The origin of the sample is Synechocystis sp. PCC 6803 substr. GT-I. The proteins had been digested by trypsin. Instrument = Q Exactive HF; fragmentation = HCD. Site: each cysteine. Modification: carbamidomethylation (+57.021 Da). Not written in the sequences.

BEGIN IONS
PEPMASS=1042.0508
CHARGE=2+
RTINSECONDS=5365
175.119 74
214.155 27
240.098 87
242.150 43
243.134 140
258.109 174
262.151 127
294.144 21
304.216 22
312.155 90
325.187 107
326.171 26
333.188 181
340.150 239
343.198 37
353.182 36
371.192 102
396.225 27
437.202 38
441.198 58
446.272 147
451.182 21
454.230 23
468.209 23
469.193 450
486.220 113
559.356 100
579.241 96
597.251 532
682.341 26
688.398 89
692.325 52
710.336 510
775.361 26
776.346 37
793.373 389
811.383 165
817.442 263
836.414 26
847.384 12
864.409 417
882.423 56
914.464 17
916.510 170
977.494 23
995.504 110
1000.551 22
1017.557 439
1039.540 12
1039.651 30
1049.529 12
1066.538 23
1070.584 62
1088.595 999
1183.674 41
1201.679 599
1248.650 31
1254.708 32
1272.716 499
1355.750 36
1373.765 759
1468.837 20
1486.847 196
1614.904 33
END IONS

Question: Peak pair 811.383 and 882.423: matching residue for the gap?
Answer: The gap comes to 71.040. The residue that fits is alanine (A), residue mass 71.037.

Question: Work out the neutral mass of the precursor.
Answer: Evaluating 2 × (m/z − 1.00728) gives 2082.087 Da.

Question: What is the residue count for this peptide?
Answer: 19 residues.

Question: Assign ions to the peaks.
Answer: 1088.595 = y10, 1373.765 = y13, 1201.679 = y11, 597.251 = b5, 710.336 = b6, 1272.716 = y12, 469.193 = b4, 1017.557 = y9, 864.409 = b8-H2O, 793.373 = b7-H2O, 817.442 = y7, 340.150 = b3, 1486.847 = y14, 333.188 = y3, 258.109 = internal-EQ, 916.510 = y8, 811.383 = b7, 446.272 = y4, 243.134 = internal-LE, 262.151 = y2, 486.220 = internal-DLEQ, 995.504 = b9, 325.187 = internal-QLT-H2O, 371.192 = internal-LEQ, 559.356 = y5, 579.241 = b5-H2O, 312.155 = a3, 688.398 = y6, 240.098 = internal-EQ-H2O, 175.119 = y1, 1070.584 = y10-H2O, 441.198 = a4, 882.423 = b8, 692.325 = b6-H2O, 242.150 = internal-QL, 1183.674 = y11-H2O, 343.198 = internal-QLT, 353.182 = internal-LEQ-H2O, 1355.750 = y13-H2O, 1614.904 = y15, 1254.708 = y12-H2O, 1248.650 = b12-H2O, 214.155 = internal-QL-CO, 682.341 = a6, 1066.538 = b10, 977.494 = b9-H2O, 451.182 = b4-H2O, 1468.837 = y14-H2O

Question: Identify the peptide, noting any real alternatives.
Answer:
1. (pyro)-QDLEQLTAIATVEEILASR: confident, 99%

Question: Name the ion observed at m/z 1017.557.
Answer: The ion observed at m/z 1017.557 is y9. It represents the last 9 residues (TVEEILASR), charge 1+.